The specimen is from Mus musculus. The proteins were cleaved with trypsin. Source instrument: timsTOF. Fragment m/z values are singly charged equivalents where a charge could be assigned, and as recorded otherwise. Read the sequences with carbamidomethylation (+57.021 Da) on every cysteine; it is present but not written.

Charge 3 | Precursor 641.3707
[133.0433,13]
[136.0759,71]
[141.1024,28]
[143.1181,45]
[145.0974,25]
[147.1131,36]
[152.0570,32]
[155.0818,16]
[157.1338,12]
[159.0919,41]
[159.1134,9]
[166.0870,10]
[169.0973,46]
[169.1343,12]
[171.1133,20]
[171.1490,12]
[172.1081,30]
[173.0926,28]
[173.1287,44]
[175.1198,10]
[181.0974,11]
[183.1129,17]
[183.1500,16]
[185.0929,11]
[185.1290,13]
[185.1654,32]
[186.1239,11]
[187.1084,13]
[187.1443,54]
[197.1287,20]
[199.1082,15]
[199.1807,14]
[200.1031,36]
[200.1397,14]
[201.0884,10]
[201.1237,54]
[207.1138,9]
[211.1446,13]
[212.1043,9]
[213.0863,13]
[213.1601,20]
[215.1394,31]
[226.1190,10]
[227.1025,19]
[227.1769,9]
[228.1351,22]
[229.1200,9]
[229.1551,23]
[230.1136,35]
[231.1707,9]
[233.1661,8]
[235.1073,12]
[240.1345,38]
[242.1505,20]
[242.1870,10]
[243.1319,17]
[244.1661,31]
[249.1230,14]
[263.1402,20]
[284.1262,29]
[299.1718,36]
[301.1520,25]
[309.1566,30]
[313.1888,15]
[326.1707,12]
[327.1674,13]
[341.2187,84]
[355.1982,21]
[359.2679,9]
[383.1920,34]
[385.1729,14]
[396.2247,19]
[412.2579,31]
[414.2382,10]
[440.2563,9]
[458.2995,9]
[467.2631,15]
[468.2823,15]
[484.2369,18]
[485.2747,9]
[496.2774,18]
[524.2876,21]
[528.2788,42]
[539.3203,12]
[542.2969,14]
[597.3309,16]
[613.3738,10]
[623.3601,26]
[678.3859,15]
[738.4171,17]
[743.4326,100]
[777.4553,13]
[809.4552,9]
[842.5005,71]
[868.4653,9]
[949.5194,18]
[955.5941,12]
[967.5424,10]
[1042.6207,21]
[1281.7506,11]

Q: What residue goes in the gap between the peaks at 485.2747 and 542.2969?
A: The difference is 57.0222, which corresponds to glycine (G), residue mass 57.0215.

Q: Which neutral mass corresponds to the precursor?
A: Subtract 1.00728 from the m/z and multiply the result by 3: 1921.090 Da.

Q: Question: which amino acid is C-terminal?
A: That is lysine (K).

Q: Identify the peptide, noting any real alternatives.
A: TAGALAGVPAASLVTPADVIK
Match confidence: 0.99

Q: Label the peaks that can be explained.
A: 147.1131 y(1), 359.2679 y(3), 743.4326 y(7), 842.5005 y(8), 955.5941 y(9), 1042.6207 y(10), 1281.7506 y(13), 173.0926 b(2), 230.1136 b(3), 301.1520 b(4), 414.2382 b(5), 485.2747 b(6), 542.2969 b(7), 738.4171 b(9), 809.4552 b(10), 242.1870 y(2)-H2O, 155.0818 b(2)-H2O, 212.1043 b(3)-H2O, 396.2247 b(5)-H2O, 467.2631 b(6)-H2O, 524.2876 b(7)-H2O, 623.3601 b(8)-H2O, 949.5194 b(12)-H2O, 145.0974 a(2), 200.1031 internal AGA, 228.1351 internal AGV, 240.1345 internal PAA, 242.1505 internal GAL, 284.1262 internal PAD, 313.1888 internal AGAL, 327.1674 internal PAAS, 341.2187 internal LAGV, 383.1920 internal PADV, 385.1729 internal TPAD, 496.2774 internal PADVI, 539.3203 internal PAASLV

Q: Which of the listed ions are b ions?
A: b2, b3, b4, b5, b6, b7, b9 and b10.

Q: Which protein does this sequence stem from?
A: Electrogenic aspartate/glutamate antiporter SLC25A12, mitochondrial (Slc25a12, Q8BH59), residues 523 to 543.